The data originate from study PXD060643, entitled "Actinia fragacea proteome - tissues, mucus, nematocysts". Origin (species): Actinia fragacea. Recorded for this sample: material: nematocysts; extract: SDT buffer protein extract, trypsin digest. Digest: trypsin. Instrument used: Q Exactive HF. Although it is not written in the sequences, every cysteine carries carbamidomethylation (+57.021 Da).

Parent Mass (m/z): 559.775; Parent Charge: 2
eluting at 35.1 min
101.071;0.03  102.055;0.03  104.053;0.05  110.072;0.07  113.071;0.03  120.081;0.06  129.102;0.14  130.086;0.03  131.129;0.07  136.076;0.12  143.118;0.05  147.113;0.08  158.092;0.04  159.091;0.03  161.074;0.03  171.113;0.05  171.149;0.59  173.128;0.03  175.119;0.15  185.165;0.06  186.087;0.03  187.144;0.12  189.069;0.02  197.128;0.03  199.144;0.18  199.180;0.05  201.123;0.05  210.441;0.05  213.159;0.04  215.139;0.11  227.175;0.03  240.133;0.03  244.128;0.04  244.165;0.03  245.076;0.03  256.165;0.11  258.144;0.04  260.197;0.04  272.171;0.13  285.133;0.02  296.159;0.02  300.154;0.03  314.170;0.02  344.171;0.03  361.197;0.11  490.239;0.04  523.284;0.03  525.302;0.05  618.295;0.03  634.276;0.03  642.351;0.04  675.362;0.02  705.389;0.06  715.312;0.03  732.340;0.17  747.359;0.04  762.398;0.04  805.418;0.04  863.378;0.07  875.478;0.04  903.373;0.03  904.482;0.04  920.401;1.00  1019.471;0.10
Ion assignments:
* 175.12 = y1
* 361.20 = y2
* 490.24 = y3
* 618.30 = y4
* 732.34 = y5
* 863.38 = y6
* 920.40 = y7
* 1019.47 = y8
* 199.14 = b2
* 256.17 = b3
* 158.09 = y1-NH3
* 344.17 = y2-NH3
* 715.31 = y5-NH3
* 903.37 = y7-NH3
* 171.15 = a2
* 161.07 = int(GM-CO)
* 189.07 = int(GM)
* 101.07 = immonium Q
* 102.06 = immonium E
* 104.05 = immonium M
* 159.09 = immonium W
Top hit: VVGMNQEWR (0.99)
Mods: none | Chemical formula: C48H75N15O14S | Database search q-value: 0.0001 | Protein match: procollagen-lysine 5-dioxygenase (LOC116302656, A0A6P8IM08) | Position in protein: 65-73 | Precursor neutral mass: 1117.535 Da | Stretches of unproven order: none